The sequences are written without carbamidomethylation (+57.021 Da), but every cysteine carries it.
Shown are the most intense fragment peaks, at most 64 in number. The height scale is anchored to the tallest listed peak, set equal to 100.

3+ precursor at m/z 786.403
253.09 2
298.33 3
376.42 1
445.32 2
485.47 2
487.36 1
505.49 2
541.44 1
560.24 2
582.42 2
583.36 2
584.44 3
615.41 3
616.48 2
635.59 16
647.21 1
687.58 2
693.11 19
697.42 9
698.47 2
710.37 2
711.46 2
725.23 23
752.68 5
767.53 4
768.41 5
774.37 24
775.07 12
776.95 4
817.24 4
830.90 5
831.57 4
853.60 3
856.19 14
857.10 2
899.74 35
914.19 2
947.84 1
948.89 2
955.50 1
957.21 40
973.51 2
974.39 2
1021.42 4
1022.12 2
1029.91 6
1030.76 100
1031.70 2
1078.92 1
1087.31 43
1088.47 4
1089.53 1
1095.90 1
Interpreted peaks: 584.44 = y4; 697.42 = y5; 853.60 = y7; 635.59 = y10++; 693.11 = y11++; 774.37 = y12++; 856.19 = y13++; 899.74 = y14++; 957.21 = y15++; 1030.76 = y16++; 1087.31 = y17++; 725.23 = y17+++; 298.33 = b3; 830.90 = b14++; 698.47 = y5 13C
Best match: ALIFDSYYDPYRGVIVYFR
Match probability: 0.99
Elemental formula: C115H161N25O29
Calculated monoisotopic mass: 2356.1892 Da
Explained intensity: 77%
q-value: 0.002

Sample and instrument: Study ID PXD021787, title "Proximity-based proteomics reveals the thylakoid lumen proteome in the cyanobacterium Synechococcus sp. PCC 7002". The study covers Synechococcus sp. and Picosynechococcus sp. PCC 7002. Digestion protease: trypsin. Acquisition instrument: Q Exactive HF-X. Low-resolution MS/MS; allow 0.5 m/z on fragment masses.